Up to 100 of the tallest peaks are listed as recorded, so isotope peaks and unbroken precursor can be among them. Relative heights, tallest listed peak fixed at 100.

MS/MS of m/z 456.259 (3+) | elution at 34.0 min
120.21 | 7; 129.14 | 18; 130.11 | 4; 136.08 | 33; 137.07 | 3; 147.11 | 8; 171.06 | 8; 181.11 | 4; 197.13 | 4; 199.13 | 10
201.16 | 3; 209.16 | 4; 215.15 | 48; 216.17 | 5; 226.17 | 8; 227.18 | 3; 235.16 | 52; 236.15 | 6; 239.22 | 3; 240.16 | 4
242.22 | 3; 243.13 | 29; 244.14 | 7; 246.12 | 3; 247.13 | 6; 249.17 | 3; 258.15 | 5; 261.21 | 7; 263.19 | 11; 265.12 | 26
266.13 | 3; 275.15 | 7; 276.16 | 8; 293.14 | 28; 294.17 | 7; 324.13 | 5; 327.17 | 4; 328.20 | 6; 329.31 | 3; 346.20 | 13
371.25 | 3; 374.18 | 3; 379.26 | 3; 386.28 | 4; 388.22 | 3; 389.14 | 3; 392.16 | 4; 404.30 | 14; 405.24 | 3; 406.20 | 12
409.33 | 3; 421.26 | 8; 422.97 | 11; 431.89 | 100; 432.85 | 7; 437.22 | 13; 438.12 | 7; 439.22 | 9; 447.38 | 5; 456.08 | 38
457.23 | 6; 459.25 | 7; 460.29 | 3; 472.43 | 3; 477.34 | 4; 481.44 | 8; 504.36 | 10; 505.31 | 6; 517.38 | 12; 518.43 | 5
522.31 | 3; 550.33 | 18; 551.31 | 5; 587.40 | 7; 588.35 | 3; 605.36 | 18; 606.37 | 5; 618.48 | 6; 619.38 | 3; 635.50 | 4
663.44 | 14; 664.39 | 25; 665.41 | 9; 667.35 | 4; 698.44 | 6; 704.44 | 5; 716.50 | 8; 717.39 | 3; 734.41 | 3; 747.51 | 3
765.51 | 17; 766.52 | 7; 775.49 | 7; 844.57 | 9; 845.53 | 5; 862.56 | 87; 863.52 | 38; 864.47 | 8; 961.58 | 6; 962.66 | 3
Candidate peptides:
* IEYVPTFIKEK (confident, 99%)
Monoisotopic mass: 1365.7544 Da; Intensity explained: 49%; Cleavages seen: 9 of 10; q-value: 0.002; From protein: Orotidine 5'-phosphate decarboxylase (pyrF, B8I771); Position in protein: 25-35; Residues the ladder does not order: I1-E2
Fragment ions:
147.11: y1
276.16: y2
404.30: y3
517.38: y4
664.39: y5
765.51: y6
862.56: y7
431.89: y7²⁺
961.58: y8
481.44: y8²⁺
243.13: b2
406.20: b3
129.14: y1-H2O
258.15: y2-H2O
386.28: y3-H2O
844.57: y7-H2O
422.97: y7-H2O²⁺
388.22: b3-H2O
215.15: a2
120.21: imm F
136.08: imm Y
405.24: y3 13C
518.43: y4 13C
665.41: y5 13C
766.52: y6 13C
863.52: y7 13C
962.66: y8 13C

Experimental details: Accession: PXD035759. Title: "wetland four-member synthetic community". Sample details: organism: Ruminiclostridium cellulolyticum + Desulfovibrio vulgaris + Methanospirillum hungatei + Methanosaeta concilii; strain: H10 + Hildenborough + JF-1 + GP6; material: cells (quad-culture cell pellet); medium: modified VM medium with 10 g/L cellulose. The enzyme used for digestion was trypsin. Peptides were fragmented with HCD and the spectra were recorded on LTQ Orbitrap Elite. MS2 resolution: low (0.5 m/z tolerance).